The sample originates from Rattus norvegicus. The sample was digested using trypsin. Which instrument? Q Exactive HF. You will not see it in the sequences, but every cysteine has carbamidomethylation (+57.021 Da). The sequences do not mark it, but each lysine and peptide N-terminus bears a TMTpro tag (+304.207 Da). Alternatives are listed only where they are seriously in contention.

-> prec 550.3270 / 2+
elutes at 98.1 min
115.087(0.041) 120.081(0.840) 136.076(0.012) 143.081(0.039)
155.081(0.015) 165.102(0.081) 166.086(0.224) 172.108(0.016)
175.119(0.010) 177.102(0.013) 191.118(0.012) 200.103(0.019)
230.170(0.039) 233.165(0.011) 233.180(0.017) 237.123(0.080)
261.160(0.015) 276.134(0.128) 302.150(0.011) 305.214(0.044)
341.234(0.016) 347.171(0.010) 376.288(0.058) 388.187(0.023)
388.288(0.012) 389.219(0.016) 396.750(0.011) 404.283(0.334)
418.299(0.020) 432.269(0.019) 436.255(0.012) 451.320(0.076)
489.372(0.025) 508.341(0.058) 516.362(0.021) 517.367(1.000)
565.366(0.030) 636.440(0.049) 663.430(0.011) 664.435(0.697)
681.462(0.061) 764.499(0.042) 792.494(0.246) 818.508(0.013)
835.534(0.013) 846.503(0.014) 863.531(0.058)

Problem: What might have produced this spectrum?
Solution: VIFQAAF
Match probability: 0.99

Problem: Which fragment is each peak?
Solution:
AA-CO internal 115.087
imm. F 120.081
AA internal 143.081
y1 166.086
QA-CO internal 172.108
QA internal 200.103
IF-CO internal 233.165
y2 237.123
IF internal 261.160
FQ internal 276.134
tag ion 305.214
FQA internal 347.171
a1 376.288
IFQ internal 389.219
b1 404.283
a2 489.372
b2 517.367
a3 636.440
b3 664.435
a4 764.499
b4 792.494
a5 835.534
b5-NH3 846.503
b5 863.531